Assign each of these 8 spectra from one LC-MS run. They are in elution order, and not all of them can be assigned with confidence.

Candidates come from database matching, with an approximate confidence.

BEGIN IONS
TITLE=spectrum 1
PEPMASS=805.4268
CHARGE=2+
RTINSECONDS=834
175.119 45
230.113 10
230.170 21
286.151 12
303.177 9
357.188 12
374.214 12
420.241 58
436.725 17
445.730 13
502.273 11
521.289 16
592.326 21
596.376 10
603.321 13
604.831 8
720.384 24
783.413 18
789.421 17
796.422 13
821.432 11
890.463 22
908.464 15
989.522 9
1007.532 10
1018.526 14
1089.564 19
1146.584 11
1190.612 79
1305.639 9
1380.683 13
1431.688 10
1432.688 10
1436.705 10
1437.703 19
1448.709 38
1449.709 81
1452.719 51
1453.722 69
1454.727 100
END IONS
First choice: (tmtpro)-DTAQTSVTQAQR
Match confidence: secure
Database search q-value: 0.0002; Measured neutral mass: 1608.839 Da
Fragment ions:
m/z 175.119: y1
m/z 230.113: QT internal
m/z 286.151: y2-NH3
m/z 303.177: y2
m/z 357.188: y3-NH3
m/z 374.214: y3
m/z 420.241: b1
m/z 502.273: y4
m/z 521.289: b2
m/z 592.326: b3
m/z 603.321: y5
m/z 720.384: b4
m/z 789.421: y7
m/z 796.422: parent-H2O(2+)
m/z 821.432: b5
m/z 890.463: y8
m/z 908.464: b6
m/z 989.522: b7-H2O
m/z 1007.532: b7
m/z 1018.526: y9
m/z 1089.564: y10
m/z 1190.612: y11

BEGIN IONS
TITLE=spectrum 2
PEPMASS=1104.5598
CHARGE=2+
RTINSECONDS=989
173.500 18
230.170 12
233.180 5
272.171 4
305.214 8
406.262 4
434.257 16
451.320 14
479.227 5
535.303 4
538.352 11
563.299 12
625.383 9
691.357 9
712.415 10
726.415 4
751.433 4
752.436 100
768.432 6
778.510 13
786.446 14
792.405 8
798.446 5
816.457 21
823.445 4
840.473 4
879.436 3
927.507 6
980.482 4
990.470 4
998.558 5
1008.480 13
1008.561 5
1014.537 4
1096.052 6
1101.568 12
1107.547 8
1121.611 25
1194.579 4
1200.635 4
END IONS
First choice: (tmtpro)-EEQTSEVSSSQSSSK(tmtpro)
Match confidence: secure
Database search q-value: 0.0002; Measured neutral mass: 2207.105 Da
Fragment ions:
m/z 305.214: tag ion
m/z 406.262: a1
m/z 434.257: b1
m/z 451.320: y1
m/z 535.303: a2
m/z 538.352: y2
m/z 563.299: b2
m/z 625.383: y3
m/z 691.357: b3
m/z 712.415: y4
m/z 792.405: b4
m/z 823.445: y5-NH3
m/z 840.473: y5
m/z 879.436: b5
m/z 927.507: y6
m/z 980.482: a6
m/z 990.470: b6-H2O
m/z 1008.480: b6
m/z 1014.537: y7
m/z 1096.052: parent-NH3(2+)
m/z 1101.568: y8
m/z 1107.547: b7
m/z 1194.579: b8
m/z 1200.635: y9

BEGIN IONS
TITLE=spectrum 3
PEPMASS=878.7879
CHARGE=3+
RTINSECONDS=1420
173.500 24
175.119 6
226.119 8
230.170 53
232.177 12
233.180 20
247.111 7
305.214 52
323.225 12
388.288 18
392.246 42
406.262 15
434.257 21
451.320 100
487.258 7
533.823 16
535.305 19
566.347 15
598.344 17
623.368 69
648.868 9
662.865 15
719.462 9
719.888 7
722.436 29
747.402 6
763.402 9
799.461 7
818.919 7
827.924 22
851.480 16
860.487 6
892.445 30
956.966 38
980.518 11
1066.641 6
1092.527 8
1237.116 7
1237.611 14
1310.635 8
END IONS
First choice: (tmtpro)-EK(tmtpro)AEEEGGSEEEVGDK(tmtpro)
Match confidence: secure
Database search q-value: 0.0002; Measured neutral mass: 2633.342 Da
Fragment ions:
m/z 305.214: tag ion
m/z 406.262: a1
m/z 434.257: b1
m/z 451.320: y1
m/z 533.823: b4(2+)
m/z 566.347: y2
m/z 598.344: b5(2+)
m/z 623.368: y3
m/z 662.865: b6(2+)
m/z 719.888: b8(2+)
m/z 722.436: y4
m/z 763.402: b9(2+)
m/z 818.919: b10-H2O(2+)
m/z 827.924: b10(2+)
m/z 851.480: y5
m/z 892.445: b11(2+)
m/z 956.966: b12(2+)
m/z 980.518: y6
m/z 1066.641: b4
m/z 1092.527: b15(2+)
m/z 1310.635: y10

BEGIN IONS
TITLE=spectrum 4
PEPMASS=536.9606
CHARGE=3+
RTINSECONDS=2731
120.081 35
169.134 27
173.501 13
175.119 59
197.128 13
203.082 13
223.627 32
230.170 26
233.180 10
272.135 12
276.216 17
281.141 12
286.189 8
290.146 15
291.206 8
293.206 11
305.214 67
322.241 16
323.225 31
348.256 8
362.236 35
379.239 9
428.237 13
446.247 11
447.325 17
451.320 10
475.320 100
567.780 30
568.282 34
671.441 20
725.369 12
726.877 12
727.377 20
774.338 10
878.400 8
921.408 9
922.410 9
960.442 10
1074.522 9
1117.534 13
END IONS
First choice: (tmtpro)-GIPVFTEDRDR
Match confidence: secure
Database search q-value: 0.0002; Measured neutral mass: 1607.860 Da
Fragment ions:
m/z 120.081: imm(F)
m/z 169.134: PV-CO internal
m/z 175.119: y1
m/z 197.128: PV internal
m/z 223.627: y3(2+)
m/z 272.135: y2-H2O
m/z 281.141: y4(2+)
m/z 290.146: y2
m/z 305.214: tag ion
m/z 362.236: b1
m/z 428.237: y3-H2O
m/z 446.247: y3
m/z 447.325: a2
m/z 475.320: b2
m/z 567.780: y9(2+)
m/z 568.282: y9(2+) iso1
m/z 671.441: b4
m/z 774.338: y6-NH3
m/z 921.408: y7-NH3
m/z 922.410: y7-NH3 iso1
m/z 1117.534: y9-NH3

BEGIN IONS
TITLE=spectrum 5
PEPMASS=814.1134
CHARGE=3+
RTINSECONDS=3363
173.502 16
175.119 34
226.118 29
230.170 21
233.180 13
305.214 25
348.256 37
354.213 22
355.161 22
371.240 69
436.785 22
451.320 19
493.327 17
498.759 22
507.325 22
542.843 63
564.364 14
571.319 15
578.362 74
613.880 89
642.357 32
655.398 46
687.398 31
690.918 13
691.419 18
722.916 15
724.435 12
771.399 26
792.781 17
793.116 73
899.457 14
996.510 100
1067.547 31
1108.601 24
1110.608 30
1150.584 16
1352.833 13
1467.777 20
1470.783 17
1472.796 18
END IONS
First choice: (tmtpro)-VRPGSVLAAAM(ox)APQEAAEPVR
Match confidence: secure
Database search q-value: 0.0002; Measured neutral mass: 2439.318 Da
Fragment ions:
m/z 175.119: y1
m/z 226.118: PQ internal
m/z 305.214: tag ion
m/z 354.213: y3-NH3
m/z 355.161: PQE internal
m/z 371.240: y3
m/z 498.759: y9(2+)
m/z 507.325: b7(2+)
m/z 542.843: b8(2+)
m/z 571.319: y5
m/z 578.362: b9(2+)
m/z 613.880: b10(2+)
m/z 642.357: y6
m/z 687.398: b11(2+)
m/z 722.916: b12(2+)
m/z 771.399: y7
m/z 792.781: parent-CH4SO(3+)
m/z 899.457: y8
m/z 996.510: y9
m/z 1067.547: y10
m/z 1150.584: y11-CH4SO

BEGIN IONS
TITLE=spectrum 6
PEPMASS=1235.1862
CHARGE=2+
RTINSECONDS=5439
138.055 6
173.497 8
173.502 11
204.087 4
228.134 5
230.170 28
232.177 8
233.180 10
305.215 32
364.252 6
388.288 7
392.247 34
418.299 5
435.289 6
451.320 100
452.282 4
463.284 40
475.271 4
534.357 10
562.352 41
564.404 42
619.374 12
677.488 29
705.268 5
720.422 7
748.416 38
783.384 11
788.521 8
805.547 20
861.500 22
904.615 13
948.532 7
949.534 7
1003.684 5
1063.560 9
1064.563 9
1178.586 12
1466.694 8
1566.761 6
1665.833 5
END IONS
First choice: (tmtpro)-SAVGELSDDSSNVVQLIK(tmtpro)
Match confidence: secure
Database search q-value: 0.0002; Measured neutral mass: 2468.358 Da
Fragment ions:
m/z 228.134: VQ internal
m/z 305.215: tag ion
m/z 364.252: a1
m/z 392.247: b1
m/z 435.289: a2
m/z 451.320: y1
m/z 463.284: b2
m/z 534.357: a3
m/z 562.352: b3
m/z 564.404: y2
m/z 619.374: b4
m/z 677.488: y3
m/z 720.422: a5
m/z 748.416: b5
m/z 788.521: y4-NH3
m/z 805.547: y4
m/z 861.500: b6
m/z 904.615: y5
m/z 948.532: b7
m/z 949.534: b7 iso1
m/z 1003.684: y6
m/z 1063.560: b8
m/z 1064.563: b8 iso1
m/z 1178.586: b9
m/z 1466.694: b12

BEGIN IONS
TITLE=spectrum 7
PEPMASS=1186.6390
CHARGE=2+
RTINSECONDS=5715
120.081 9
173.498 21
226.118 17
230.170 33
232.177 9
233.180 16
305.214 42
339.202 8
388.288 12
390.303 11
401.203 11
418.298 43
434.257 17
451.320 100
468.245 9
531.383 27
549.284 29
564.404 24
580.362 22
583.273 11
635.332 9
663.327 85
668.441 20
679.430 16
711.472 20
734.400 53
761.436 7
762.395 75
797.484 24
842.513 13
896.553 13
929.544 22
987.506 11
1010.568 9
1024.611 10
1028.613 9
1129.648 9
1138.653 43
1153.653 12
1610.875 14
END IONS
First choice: (tmtpro)-EDNVPQLEDVSMFLK(tmtpro)
Match confidence: secure
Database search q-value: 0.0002; Measured neutral mass: 2371.263 Da
Fragment ions:
m/z 120.081: imm(F)
m/z 226.118: PQ internal
m/z 305.214: tag ion
m/z 339.202: PQL internal
m/z 434.257: b1
m/z 451.320: y1
m/z 468.245: PQLE internal
m/z 549.284: b2
m/z 564.404: y2
m/z 583.273: PQLED internal
m/z 635.332: a3
m/z 663.327: b3
m/z 711.472: y3
m/z 734.400: a4
m/z 762.395: b4
m/z 842.513: y4
m/z 929.544: y5
m/z 987.506: b6
m/z 1028.613: y6
m/z 1610.875: y11

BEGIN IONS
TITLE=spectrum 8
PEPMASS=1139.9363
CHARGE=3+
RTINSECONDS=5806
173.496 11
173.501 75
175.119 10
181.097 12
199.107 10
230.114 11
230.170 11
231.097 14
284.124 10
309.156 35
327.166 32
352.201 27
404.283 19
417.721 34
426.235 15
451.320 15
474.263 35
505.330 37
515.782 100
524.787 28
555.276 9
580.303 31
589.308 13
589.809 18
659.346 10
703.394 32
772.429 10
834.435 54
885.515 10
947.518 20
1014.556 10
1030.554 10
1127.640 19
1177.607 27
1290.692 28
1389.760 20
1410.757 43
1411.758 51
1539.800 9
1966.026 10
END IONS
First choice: (tmtpro)-VMSEM(ox)LTELVPTQVEPADLELLQELNR
Match confidence: favoured
Other possibilities: (tmtpro)-VM(ox)SEMLTELVPTQVEPADLELLQELNR, outside chance
These differ only in where the modification sits.
Measured neutral mass: 3416.787 Da
Fragment ions under the best match:
m/z 175.119: y1
m/z 404.283: b1
m/z 659.346: y5
m/z 772.429: y6
m/z 834.435: b5-CH4SO
m/z 885.515: y7
m/z 947.518: b6-CH4SO
m/z 1014.556: y8
m/z 1127.640: y9
m/z 1177.607: b8-CH4SO
m/z 1290.692: b9-CH4SO
m/z 1389.760: b10-CH4SO
m/z 1410.757: y12
m/z 1411.758: y12 iso1
m/z 1539.800: y13

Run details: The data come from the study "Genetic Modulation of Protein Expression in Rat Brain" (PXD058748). Organism of origin: Rattus norvegicus. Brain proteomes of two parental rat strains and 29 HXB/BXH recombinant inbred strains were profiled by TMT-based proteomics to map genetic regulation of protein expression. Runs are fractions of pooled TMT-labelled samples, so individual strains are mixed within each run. The digest was prepared with trypsin. Fragmentation by HCD; spectra measured on Orbitrap Fusion.